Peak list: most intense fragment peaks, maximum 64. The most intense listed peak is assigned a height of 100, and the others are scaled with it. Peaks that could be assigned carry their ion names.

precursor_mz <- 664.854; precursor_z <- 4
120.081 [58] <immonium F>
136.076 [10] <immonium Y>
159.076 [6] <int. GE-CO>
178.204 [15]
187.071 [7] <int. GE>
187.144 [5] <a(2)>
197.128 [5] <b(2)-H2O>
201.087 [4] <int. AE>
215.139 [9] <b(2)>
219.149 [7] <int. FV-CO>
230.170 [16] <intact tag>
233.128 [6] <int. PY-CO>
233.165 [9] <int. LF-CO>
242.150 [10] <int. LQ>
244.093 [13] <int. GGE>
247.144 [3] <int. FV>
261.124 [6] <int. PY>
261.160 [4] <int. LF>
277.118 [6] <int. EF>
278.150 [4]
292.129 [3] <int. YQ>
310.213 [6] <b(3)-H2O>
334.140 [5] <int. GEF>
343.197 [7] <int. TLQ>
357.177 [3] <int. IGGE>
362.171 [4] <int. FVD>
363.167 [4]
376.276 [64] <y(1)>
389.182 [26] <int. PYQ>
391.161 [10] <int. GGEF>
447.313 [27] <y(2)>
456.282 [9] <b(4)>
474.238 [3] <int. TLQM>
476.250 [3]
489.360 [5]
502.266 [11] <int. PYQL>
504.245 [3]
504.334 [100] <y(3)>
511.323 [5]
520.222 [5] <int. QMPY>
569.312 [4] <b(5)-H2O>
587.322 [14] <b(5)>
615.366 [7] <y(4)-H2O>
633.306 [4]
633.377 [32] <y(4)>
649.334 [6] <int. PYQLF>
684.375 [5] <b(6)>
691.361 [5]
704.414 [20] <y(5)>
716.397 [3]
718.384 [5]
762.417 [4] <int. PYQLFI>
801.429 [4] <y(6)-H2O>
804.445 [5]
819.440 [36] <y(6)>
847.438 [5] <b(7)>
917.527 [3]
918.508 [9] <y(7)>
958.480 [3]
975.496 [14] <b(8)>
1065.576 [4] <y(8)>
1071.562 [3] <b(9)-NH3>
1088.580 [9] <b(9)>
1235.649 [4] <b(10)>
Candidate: LTLQMPYQLFIGGEFVDAEGAK[TMT6plex] - 0.99
Modified residues: a TMT 6/10/11-plex tag on K22
Formula: C120[13C]4H191N26[15N]O35S
Calculated mass: 2655.3821 Da
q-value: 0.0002
Protein match: Cytosolic 10-formyltetrahydrofolate dehydrogenase (Aldh1l1, Q8R0Y6)
Protein's organism: Mus musculus
Residues the ladder does not order: L1-T2, L3-Q4, I11-E14

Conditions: Species of origin: Mus musculus. The sample: run type: fraction series; material: liver; genotype: Hlcs floxed; time: 24 h fasted; tmt mix: eGFP-injected control and iCre-injected Hlcs liver knockout; fraction: 8. Digested with trypsin. Mass spectrometer: Orbitrap Fusion Lumos. Fragmentation method: HCD.